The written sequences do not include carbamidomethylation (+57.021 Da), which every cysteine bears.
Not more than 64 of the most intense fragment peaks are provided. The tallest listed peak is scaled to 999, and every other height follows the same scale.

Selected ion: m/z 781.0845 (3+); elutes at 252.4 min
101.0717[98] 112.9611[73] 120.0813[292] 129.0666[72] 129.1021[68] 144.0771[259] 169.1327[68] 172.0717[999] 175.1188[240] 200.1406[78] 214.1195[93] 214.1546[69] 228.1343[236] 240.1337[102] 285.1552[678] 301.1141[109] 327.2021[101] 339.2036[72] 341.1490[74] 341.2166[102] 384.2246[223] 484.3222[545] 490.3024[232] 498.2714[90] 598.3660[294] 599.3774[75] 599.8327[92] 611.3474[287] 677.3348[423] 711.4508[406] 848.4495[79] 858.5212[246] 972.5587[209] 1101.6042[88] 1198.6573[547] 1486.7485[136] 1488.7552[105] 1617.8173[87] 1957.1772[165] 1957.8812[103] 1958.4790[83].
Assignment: (carb)-QLVNLLMSNSPENFLNPVIR
ID confidence: fairly high, 90%
PTMs: carbamylation on the N-terminus
Calculated mass: 2340.2260 Da
Precursor mass error: +2.4 ppm
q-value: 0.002
Observed mass: 2340.232 Da
Stretches of unproven order: M7-S10, P17-I19
Peak labels: 101.0717 imm(Q); 120.0813 imm(F); 144.0771 a1; 172.0717 b1; 175.1188 y1; 200.1406 int. NL-CO; 214.1195 int. VN; 228.1343 int. NL; 285.1552 b2; 327.2021 int. LVN; 341.2166 int. NLL; 384.2246 b3; 484.3222 y4; 498.2714 b4; 598.3660 y5; 599.8327 y10++; 611.3474 b5; 711.4508 y6; 858.5212 y7; 972.5587 y8; 1101.6042 y9; 1198.6573 y10; 1617.8173 y14

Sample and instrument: For digestion, trypsin was used. Instrument for these spectra: Q Exactive.